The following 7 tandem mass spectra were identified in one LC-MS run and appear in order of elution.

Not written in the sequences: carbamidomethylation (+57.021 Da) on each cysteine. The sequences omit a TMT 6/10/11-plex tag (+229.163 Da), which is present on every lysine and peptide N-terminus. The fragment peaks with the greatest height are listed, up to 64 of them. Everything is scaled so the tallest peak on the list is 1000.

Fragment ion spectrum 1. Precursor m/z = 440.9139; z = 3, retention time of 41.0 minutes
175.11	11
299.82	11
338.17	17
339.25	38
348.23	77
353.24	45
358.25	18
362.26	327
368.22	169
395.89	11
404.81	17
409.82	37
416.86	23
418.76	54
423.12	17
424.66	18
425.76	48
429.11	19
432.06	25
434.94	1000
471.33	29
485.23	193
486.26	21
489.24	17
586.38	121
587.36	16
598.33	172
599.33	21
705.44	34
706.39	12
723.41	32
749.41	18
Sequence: QIN[Deamidated]HIFYR (prob. 99%)
Identified fragments: 485.23: y3 +FYR, 598.33: y4 +I, 368.22: y5^2+ +H, 425.76: y6^2+ +N[Deamidated], 358.25: b1 +Q, 471.33: b2 +I, 586.38: b3 +N[Deamidated], 723.41: b4 +H, 362.26: b4^2+, 418.76: b5^2+ +I, 416.86: y6-H2O^2+, 705.44: b4-H2O, 353.24: b4-H2O^2+, 409.82: b5-H2O^2+, 434.94: precursor-H2O^3+, 486.26: y3 iso1, 587.36: b3 iso1, 599.33: y4 iso1

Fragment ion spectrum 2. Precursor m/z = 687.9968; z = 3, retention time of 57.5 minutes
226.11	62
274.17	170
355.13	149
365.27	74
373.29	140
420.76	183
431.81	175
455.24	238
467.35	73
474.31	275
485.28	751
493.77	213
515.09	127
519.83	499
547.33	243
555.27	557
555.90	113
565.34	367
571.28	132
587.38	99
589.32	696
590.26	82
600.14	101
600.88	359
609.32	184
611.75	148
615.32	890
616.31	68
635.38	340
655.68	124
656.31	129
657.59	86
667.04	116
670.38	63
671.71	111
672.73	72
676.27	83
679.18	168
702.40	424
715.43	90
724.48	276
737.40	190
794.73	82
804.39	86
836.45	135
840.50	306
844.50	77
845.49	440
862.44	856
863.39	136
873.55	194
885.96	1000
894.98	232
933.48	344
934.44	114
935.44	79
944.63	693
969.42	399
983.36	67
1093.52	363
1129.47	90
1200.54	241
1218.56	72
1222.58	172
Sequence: PQCPQECACLDTVVR (prob. 99%)
Identified fragments: 274.17: y2 +VR, 373.29: y3 +V, 474.31: y4 +T, 589.32: y5 +D, 702.40: y6 +L, 862.44: y7 +C, 431.81: y7^2+, 933.48: y8 +A, 467.35: y8^2+, 1093.52: y9 +C, 547.33: y9^2+, 1222.58: y10 +E, 611.75: y10^2+, 676.27: y11^2+ +Q, 724.48: y12^2+ +P, 804.39: y13^2+ +C, 455.24: b2 +PQ, 615.32: b3 +C, 840.50: b5 +PQ, 420.76: b5^2+, 969.42: b6 +E, 485.28: b6^2+, 1129.47: b7 +C, 565.34: b7^2+, 1200.54: b8 +A, 600.88: b8^2+, 737.40: b10^2+ +CL, 794.73: b11^2+ +D, 845.49: b12^2+ +T, 894.98: b13^2+ +V, 944.63: b14^2+ +V, 571.28: y5-H2O, 844.50: y7-H2O, 667.04: y11-H2O^2+, 715.43: y12-H2O^2+, 836.45: b12-H2O^2+, 885.96: b13-H2O^2+, 587.38: a3, 590.26: y5 iso1, 616.31: b3 iso1, 863.39: y7 iso1, 934.44: y8 iso1

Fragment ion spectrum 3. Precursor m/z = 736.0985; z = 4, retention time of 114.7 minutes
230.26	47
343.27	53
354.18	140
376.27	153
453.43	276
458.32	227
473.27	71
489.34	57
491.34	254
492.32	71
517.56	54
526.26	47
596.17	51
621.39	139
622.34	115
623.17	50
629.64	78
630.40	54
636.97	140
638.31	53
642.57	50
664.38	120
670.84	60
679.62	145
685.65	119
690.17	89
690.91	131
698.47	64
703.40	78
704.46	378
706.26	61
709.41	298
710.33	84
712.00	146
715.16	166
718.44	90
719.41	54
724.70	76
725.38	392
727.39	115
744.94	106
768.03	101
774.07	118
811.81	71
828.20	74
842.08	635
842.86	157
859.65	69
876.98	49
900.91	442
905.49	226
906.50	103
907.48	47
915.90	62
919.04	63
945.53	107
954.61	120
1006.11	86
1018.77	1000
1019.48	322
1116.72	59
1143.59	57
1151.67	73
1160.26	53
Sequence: CHQFCGWEGSGFPGAQPVSMDK picked at isotope +1 (prob. 99%)
Identified fragments: 376.27: y1 +K, 491.34: y2 +D, 622.34: y3 +M, 709.41: y4 +S, 905.49: y6 +PV, 453.43: y6^2+, 703.40: y11^2+, 1019.48: b6, 842.08: b12^2+, 919.04: b14^2+ +PG, 954.61: b15^2+ +A, 1018.77: b16^2+ +Q, 1116.72: b18^2+ +PV, 1160.26: b19^2+ +S, 473.27: y2-H2O, 638.31: b3-NH3, 492.32: y2 iso1, 623.17: y3 iso1, 710.33: y4 iso1, 906.50: y6 iso1

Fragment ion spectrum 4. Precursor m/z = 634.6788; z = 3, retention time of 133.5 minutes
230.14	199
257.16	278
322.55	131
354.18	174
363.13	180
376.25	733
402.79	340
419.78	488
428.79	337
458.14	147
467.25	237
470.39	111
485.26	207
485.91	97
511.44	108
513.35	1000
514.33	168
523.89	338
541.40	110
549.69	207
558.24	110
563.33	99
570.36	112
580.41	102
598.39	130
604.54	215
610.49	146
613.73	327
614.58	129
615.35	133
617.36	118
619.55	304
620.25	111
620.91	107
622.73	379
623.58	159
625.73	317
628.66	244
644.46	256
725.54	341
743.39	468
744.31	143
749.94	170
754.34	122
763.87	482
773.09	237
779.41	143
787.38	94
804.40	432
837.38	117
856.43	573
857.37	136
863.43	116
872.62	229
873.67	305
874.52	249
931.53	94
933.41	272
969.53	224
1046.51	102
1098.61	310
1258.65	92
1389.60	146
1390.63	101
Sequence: S[Formyl]PVTTLLECMHK (prob. 90%)
Identified fragments: 376.25: y1 +K, 513.35: y2 +H, 257.16: y2^2+, 644.46: y3 +M, 804.40: y4 +C, 402.79: y4^2+, 933.41: y5 +E, 467.25: y5^2+, 1046.51: y6 +L, 523.89: y6^2+, 580.41: y7^2+ +L, 779.41: y11^2+, 743.39: b5, 856.43: b6 +L, 428.79: b6^2+, 969.53: b7 +L, 485.26: b7^2+, 1098.61: b8 +E, 549.69: b8^2+, 1258.65: b9 +C, 1389.60: b10 +M, 763.87: b11^2+ +H, 787.38: y4-NH3, 419.78: b6-H2O^2+, 620.91: b9-H2O^2+, 628.66: precursor-H2O^3+, 514.33: y2 iso1, 744.31: b5 iso1, 857.37: b6 iso1, 1390.63: b10 iso1

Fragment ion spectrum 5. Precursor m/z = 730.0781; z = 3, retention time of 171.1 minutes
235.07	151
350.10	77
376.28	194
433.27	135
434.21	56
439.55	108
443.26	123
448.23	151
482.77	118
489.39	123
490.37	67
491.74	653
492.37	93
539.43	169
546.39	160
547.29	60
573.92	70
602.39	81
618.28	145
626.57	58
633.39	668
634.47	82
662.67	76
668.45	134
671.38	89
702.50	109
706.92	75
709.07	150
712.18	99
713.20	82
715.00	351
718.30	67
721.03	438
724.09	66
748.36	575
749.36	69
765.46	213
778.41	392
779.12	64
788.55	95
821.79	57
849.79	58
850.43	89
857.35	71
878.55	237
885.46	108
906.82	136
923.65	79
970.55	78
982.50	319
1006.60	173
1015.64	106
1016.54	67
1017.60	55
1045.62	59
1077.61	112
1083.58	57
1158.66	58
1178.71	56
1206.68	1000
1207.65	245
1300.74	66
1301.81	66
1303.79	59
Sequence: LFQFLQAEPHN[Deamidated]SLGK (prob. 99%)
Identified fragments: 376.28: y1 +K, 433.27: y2 +G, 546.39: y3 +L, 633.39: y4 +S, 748.36: y5 +N[Deamidated], 885.46: y6 +H, 443.26: y6^2+, 982.50: y7 +P, 491.74: y7^2+, 850.43: y13^2+, 923.65: y14^2+ +F, 490.37: b2 +LF, 618.28: b3 +Q, 765.46: b4 +F, 878.55: b5 +L, 1006.60: b6 +Q, 1077.61: b7 +A, 539.43: b7^2+, 1206.68: b8 +E, 1303.79: b9 +P, 721.03: b10^2+ +H, 778.41: b11^2+ +N[Deamidated], 821.79: b12^2+ +S, 906.82: b14^2+ +LG, 482.77: y7-H2O^2+, 712.18: b10-H2O^2+ or y11^2+, 724.09: precursor-H2O^3+, 634.47: y4 iso1, 749.36: y5 iso1, 1207.65: b8 iso1

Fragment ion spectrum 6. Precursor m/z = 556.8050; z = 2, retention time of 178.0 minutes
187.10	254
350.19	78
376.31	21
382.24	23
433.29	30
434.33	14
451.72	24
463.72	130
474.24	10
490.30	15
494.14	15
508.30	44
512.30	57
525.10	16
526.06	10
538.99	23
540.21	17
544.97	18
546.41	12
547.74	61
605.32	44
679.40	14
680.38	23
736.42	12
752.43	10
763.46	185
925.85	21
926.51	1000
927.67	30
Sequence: FICIYPA (prob. 99%)
Identified fragments: 187.10: y2 +PA, 350.19: y3 +Y, 490.30: b2 +FI, 763.46: b4 +CI, 926.51: b5 +Y, 605.32: y5-H2O, 547.74: precursor-H2O^2+, 927.67: b5 iso1

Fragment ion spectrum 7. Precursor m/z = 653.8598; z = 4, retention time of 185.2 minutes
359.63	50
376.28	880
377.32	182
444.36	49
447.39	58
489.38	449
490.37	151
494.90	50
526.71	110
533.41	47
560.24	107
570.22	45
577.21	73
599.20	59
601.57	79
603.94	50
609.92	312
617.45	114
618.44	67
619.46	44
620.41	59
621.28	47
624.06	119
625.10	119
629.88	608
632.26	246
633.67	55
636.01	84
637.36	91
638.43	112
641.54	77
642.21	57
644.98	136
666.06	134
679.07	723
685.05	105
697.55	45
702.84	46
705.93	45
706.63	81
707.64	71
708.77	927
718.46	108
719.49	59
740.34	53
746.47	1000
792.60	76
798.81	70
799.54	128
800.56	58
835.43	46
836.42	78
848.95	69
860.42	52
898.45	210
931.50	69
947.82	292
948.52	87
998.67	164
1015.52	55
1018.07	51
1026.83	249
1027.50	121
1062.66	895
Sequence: LNLDDSQWEDIHVVTGALK picked at isotope +1 (prob. 85%); or LNLDDSQ[Deamidated]WEDIHVVTGALK (prob. 10%)
Identified fragments for the first candidate: 376.28: y1 +K, 489.38: y2 +L, 560.24: y3 +A, 617.45: y4 +G, 718.46: y5 +T, 641.54: y10^2+, 705.93: y11^2+ +E, 1015.52: b7, 666.06: b9^2+ +WE, 947.82: b14^2+, 1026.83: b16^2+ +TG, 377.32: y1 iso1, 490.37: y2 iso1, 719.49: y5 iso1

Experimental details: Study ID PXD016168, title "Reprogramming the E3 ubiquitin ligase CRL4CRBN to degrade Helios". organism=Homo sapiens. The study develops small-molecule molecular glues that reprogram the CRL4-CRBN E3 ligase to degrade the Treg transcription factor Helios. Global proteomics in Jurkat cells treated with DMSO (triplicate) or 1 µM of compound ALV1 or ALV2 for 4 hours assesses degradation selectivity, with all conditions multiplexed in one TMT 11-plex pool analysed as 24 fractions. Conditions of this sample: run type: fraction series; strain: Jurkat; material: cells; health: T-cell acute lymphoblastic leukemia cell line; time: 4 hours; tmt channels: vehicle (DMSO) x3, ALV1 1 µM, ALV2 1 µM; fraction: 3. The enzyme used for digestion was trypsin. Which instrument and fragmentation? Orbitrap Fusion Lumos and CID. Fragment masses are of low resolution, good to about 0.5 m/z.